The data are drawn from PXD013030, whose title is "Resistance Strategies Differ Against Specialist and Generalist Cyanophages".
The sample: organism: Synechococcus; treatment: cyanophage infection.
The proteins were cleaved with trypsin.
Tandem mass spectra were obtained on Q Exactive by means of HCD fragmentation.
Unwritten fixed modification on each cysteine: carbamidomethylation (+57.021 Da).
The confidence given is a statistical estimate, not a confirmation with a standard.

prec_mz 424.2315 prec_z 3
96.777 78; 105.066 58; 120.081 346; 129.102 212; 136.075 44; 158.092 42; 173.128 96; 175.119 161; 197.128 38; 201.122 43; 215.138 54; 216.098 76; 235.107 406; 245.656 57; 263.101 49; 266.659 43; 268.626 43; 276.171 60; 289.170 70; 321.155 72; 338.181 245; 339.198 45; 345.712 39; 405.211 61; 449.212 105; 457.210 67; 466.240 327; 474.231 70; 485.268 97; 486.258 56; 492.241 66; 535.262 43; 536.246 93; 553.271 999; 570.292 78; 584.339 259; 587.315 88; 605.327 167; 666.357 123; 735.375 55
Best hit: FKEISLSQYR, 0.98
PTMs: none
Error: +0.7 ppm
Intensity explained: 65%
Cleavages seen: 7 of 9
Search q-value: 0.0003
Termini: one end was not made by the enzyme
Peak annotations: 553.271 is y4, 120.081 is immonium F, 466.240 is y3, 338.181 is y2, 605.327 is b5, 175.119 is y1, 666.357 is y5, 449.212 is y3-NH3, 173.128 is IS-CO internal, 536.246 is y4-NH3, 587.315 is b5-H2O, 216.098 is SQ internal, 321.155 is y2-NH3, 492.241 is LSQY internal, 405.211 is b3, 276.171 is b2, 735.375 is y6-H2O, 136.075 is immonium Y, 535.262 is y4-H2O, 268.626 is y4-NH3 2+, 201.122 is IS internal, 158.092 is y1-NH3